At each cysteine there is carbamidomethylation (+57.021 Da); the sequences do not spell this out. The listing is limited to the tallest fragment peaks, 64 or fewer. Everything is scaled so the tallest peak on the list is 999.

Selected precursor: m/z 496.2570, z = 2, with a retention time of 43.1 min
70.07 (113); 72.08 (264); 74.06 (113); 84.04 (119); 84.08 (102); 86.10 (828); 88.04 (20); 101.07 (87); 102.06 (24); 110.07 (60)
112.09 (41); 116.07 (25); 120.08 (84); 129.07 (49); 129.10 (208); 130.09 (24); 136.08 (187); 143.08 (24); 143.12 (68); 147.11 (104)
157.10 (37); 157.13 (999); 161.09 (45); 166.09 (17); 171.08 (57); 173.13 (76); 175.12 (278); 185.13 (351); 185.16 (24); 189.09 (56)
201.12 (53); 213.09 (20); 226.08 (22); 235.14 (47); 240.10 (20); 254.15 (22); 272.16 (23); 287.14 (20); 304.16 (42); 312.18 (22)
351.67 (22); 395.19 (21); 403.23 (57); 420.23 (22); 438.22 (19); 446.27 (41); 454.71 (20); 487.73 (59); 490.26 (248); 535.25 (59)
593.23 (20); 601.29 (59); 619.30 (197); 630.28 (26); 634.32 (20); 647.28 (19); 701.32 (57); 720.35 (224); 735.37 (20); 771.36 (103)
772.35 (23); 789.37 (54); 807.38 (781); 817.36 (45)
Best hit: ALSTESVER
Assignment confidence: firm, 99%
Elemental formula: C40H70N12O17 | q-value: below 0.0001 | Taxon: Mus musculus | Measured neutral mass: 990.499 Da | Residues the ladder does not order: A1-L2
Peaks accounted for: y1 175.12, y2 304.16, y3 403.23, y4 490.26, y5 619.30, y6 720.35, y7 807.38, b2 185.13, b3 272.16, y2-NH3 287.14, y5-H2O 601.29, y6-H2O^2 351.67, y7-H2O 789.37, y7-H2O^2 395.19, b3-H2O 254.15, a2 157.13, ST-CO internal 161.09, ST-H2O internal 171.08, LS-CO internal 173.13, ST internal 189.09, LS internal 201.12, imm(V) 72.08, imm(T) 74.06, imm(E-H2O) 84.04, imm(L/I) 86.10, imm(E) 102.06, imm(R-NH3) 112.09
Another precursor seems to contribute: QETVDCLK [z=2] - y1 147.11, y3 420.23, y4 535.25, y5 634.32, y6 735.37

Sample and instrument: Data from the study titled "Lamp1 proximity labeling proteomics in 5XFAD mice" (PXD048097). organism=Mus musculus. The proteins had been digested by trypsin. Instrument: Q Exactive, HCD.